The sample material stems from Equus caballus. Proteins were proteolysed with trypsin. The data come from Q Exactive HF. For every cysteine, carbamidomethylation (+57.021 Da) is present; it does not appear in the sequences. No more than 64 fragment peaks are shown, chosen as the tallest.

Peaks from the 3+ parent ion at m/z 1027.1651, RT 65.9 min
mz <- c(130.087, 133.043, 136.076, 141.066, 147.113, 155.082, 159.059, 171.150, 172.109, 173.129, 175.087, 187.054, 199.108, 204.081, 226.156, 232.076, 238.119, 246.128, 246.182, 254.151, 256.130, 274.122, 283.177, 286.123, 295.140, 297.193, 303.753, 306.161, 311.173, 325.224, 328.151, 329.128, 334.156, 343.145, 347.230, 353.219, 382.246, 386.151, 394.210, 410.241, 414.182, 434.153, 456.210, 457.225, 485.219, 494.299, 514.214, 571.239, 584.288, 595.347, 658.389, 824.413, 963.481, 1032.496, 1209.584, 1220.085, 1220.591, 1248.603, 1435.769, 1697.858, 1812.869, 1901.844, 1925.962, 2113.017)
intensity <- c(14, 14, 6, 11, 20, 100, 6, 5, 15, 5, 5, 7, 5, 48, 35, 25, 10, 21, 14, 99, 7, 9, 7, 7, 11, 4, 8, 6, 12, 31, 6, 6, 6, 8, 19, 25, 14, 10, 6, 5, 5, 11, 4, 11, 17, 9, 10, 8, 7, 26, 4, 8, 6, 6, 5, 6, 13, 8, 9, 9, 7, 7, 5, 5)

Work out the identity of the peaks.
147.11 [y1+], 246.18 [y2+], 347.23 [y3+], 494.30 [y4+], 595.35 [y5+], 824.41 [y7+], 1209.58 [y10+], 1435.77 [y12+], 1697.86 [y14+], 1812.87 [y15+], 1925.96 [y16+], 963.48 [y16++], 1220.09 [y21++], 1248.60 [y22++], 232.08 [b2+], 329.13 [b3+], 386.15 [b4+], 485.22 [b5+], 584.29 [b6+], 130.09 [y1-NH3+], 133.04 [a1+], 204.08 [a2+], 457.23 [a5+], 238.12 [GPT-H2O internal], 254.15 [PGV internal], 256.13 [GPT internal], 328.15 [PTE internal], 353.22 [PGVV internal], 410.24 [PGVVG internal], 514.21 [PTEAD internal], 1220.59 [y21++ iso1]

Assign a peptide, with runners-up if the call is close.
CAPGVVGPTEADIDFDIIRNDNDTFTVK
P(correct): 0.99